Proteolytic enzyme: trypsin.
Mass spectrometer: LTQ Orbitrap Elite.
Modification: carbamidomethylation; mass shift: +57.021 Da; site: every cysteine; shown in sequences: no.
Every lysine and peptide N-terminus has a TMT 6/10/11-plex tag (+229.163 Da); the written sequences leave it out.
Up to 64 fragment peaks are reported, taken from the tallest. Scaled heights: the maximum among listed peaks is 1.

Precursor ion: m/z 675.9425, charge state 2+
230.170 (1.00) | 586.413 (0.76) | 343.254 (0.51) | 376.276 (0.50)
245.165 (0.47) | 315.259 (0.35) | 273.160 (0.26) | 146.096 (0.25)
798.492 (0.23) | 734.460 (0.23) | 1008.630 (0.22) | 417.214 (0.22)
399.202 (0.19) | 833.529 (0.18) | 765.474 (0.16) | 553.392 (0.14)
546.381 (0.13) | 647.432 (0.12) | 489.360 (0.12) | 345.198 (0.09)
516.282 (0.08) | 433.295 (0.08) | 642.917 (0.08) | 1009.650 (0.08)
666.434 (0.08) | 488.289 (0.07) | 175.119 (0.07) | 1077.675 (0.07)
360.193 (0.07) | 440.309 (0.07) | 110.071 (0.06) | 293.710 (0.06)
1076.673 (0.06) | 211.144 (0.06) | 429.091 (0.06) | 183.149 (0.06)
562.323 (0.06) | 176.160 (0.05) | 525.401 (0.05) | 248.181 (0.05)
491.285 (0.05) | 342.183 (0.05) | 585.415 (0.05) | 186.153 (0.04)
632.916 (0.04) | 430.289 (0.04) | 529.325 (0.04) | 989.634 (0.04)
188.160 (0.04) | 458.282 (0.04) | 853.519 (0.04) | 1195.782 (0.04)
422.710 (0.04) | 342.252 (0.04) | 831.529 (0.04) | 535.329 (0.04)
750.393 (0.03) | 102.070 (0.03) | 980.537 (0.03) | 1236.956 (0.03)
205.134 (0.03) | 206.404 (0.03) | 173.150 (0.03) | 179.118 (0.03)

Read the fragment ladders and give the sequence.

Precursor at m/z 675.9425 and 2+, hence neutral mass 1349.870 Da.

y series, C-terminal residue first, counted from water plus a proton (19.018):
y1 376.276: +357.258 = K(+229.16)
y2 489.360: +113.084 = L/I
y3 586.413: +97.053 = P
y5 798.492: +212.079 = a gap, perhaps D + P
y7 1008.630: +210.138 = a gap, perhaps L/I + P
From: last y ion; to: whole peptide (MH+); difference: 342.25 = L/I with the terminal +229.16

b ions: N-terminus first, starting mass one proton (1.007):
b1 343.254: +342.247 = L/I with the terminal +229.16
b2 440.309: +97.055 = P
b3 553.392: +113.083 = L/I
b5 765.474: +212.082 = a gap, perhaps D + P
Difference between MH+ less water and the last b ion: 567.39 = residues left unassigned

These singly charged ions give only part of the sequence: LPL{212.082}PLK. Each L may be isoleucine.

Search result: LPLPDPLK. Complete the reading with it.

212.082 Da is PD, whose residues add up to 212.080.
The peptide's calculated mass is 1349.869 Da.

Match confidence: good
Other candidates: LPLPDPIK - speculative
Annotated peaks under the best match: y_1 376.276 | y_2 489.360 | y_3 586.413 | y_5 798.492 | y_7 1008.630 | b_1 343.254 | b_2 440.309 | b_3 553.392 | b_5 765.474 | a_1 315.259 | a_3 525.401 | intact tag 230.170